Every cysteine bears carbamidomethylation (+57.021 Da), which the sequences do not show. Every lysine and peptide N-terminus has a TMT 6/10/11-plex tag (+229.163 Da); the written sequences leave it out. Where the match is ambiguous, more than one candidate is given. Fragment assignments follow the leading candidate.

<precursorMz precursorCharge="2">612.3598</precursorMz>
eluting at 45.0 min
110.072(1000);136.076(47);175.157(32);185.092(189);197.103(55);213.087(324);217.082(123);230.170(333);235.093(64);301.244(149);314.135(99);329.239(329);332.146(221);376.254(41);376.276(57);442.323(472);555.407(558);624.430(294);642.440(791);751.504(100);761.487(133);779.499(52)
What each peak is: {"235.09": "y2", "332.15": "y3", "329.24": "b1", "442.32": "b2", "555.41": "b3", "642.44": "b4", "779.50": "b5", "217.08": "y2-H2O", "314.14": "y3-H2O", "624.43": "b4-H2O", "761.49": "b5-H2O", "301.24": "a1", "751.50": "a5", "185.09": "PD-CO internal", "213.09": "PD internal", "110.07": "Imm-H", "230.17": "intact tag"}
Best hit: VLISHLPDT
Est. probability: 99%
Mods: only the fixed ones
Calculated mass: 1222.7124 Da
Matched intensity: 96%
Cleavages seen: 7 of 8
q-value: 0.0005
Organism: Danio rerio
Precursor neutral mass: 1222.705 Da
Order not fixed by the main ion series: D8-T9

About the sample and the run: The sample is from Danio rerio. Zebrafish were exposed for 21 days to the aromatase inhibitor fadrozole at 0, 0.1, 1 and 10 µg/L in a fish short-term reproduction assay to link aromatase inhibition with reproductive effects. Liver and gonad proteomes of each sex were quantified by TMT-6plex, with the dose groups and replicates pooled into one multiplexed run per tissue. The sample: material: liver; time: 21 days exposure. Enzymatic digestion was performed using trypsin. Measured on Q Exactive.